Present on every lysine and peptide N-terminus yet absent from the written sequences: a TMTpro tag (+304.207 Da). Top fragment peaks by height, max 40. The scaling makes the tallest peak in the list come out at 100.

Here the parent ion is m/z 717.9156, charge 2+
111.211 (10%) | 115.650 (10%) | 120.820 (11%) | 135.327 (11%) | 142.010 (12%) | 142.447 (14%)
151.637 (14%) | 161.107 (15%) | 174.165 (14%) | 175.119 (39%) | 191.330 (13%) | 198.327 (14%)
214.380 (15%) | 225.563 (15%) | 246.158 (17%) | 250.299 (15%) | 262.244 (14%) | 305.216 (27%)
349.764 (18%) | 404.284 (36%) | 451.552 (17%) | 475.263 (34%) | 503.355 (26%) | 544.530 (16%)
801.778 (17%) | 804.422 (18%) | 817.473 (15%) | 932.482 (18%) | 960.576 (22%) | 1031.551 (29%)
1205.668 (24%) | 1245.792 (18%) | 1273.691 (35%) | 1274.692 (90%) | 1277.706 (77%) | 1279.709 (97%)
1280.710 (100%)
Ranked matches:
1. VVQSLEQTAR (confidence 0.99)
Mods: only the fixed ones
Formula: C55[13C]7H108N16[15N]2O20
Calculated mass: 1433.8163 Da
Precursor mass error: +0.3 ppm
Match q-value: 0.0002
From protein: Translin (Tsn, Q62348)
Position in protein: 27-36
Precursor neutral mass: 1433.817 Da
Assigned peaks:
  175.119 y1
  246.158 y2
  305.216 cleaved tag
  404.284 b1
  475.263 y4
  503.355 b2
  804.422 y7
  932.482 y8
  960.576 b6
  1031.551 y9

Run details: The sample was taken from Mus musculus. Sample details: strain: Ts65Dn x B6C3F1 offspring; material: cerebral cortex synaptic fraction; extract: Triton-insoluble synaptic fraction. Proteins were proteolysed with trypsin. Spectra from Orbitrap Fusion.